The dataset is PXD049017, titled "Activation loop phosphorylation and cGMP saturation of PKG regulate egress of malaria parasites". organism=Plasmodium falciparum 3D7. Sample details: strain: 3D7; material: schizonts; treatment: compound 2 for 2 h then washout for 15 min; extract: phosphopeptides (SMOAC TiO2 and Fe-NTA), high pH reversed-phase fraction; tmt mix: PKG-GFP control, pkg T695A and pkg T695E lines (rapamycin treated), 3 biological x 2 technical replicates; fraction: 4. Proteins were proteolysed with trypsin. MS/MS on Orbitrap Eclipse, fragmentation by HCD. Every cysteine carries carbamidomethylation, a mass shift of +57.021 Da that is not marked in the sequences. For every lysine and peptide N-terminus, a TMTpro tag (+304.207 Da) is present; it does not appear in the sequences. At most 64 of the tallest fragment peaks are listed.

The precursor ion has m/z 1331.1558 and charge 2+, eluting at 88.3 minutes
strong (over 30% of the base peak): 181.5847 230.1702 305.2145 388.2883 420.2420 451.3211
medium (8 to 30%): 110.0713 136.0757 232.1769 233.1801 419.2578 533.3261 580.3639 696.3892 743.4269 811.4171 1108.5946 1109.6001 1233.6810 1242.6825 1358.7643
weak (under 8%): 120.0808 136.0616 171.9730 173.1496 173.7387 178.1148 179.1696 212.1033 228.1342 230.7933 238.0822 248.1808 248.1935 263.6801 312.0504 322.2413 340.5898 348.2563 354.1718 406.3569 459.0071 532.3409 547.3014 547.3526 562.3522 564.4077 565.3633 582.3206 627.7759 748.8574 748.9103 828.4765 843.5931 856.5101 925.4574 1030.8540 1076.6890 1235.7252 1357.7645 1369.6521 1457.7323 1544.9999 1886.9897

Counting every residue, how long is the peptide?
A total of 13 residues.

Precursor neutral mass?
Using (m/z − 1.00728) × 2, the mass is 2660.297 Da.

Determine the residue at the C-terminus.
Lysine (K).

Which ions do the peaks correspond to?
451.3211 y1 +K, 580.3639 y2 +E, 743.4269 y3 +Y, 856.5101 y4 +I, 420.2420 b1 +D, 533.3261 b2 +I, 696.3892 b3 +Y, 811.4171 b4 +D, 925.4574 b5 +N, 1357.7645 b6 +K, 562.3522 y2-H2O, 136.0757 imm. Y, 305.2145 cleaved tag, 1358.7643 b6 iso1

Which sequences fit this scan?
DIYDNKS[Phospho]S[Phospho]NIYEK
Reliability: 99%

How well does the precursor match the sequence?
That is an error of +0.5 ppm, since the calculated m/z is 1331.1552.